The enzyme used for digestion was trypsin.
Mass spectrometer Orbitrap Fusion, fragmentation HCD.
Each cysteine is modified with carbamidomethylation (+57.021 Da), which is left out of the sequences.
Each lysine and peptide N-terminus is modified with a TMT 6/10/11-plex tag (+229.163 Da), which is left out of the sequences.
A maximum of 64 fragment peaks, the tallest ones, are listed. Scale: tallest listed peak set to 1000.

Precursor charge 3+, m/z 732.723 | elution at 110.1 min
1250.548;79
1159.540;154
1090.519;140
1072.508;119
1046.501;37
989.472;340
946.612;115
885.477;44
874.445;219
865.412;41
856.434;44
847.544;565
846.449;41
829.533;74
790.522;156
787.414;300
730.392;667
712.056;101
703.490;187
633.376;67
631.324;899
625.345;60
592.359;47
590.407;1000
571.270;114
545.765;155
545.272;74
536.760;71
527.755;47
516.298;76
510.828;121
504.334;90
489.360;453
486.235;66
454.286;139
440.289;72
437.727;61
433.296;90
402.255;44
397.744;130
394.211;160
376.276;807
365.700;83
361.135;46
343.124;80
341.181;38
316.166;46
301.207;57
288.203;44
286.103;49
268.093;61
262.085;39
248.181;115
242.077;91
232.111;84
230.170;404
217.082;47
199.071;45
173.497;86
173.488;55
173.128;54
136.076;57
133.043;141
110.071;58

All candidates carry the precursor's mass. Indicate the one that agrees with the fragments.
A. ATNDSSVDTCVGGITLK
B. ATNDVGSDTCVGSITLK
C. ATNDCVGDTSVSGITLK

Best fit: B

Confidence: secure
Annotation: 133.043 immonium C(cam), 199.071 DT-H2O internal, 217.082 DT internal, 230.170 tag ion, 262.085 TC internal, 301.207 b1, 361.135 GSDT internal, 376.276 y1, 402.255 b2, 489.360 y2, 516.298 b3, 590.407 y3, 631.324 b4, 703.490 y4, 730.392 b5, 787.414 b6, 790.522 y5, 829.533 y6-H2O, 846.449 a7, 847.544 y6, 856.434 b7-H2O, 874.445 b7, 946.612 y7, 989.472 b8, 1072.508 b9-H2O, 1090.519 b9, 1250.548 b10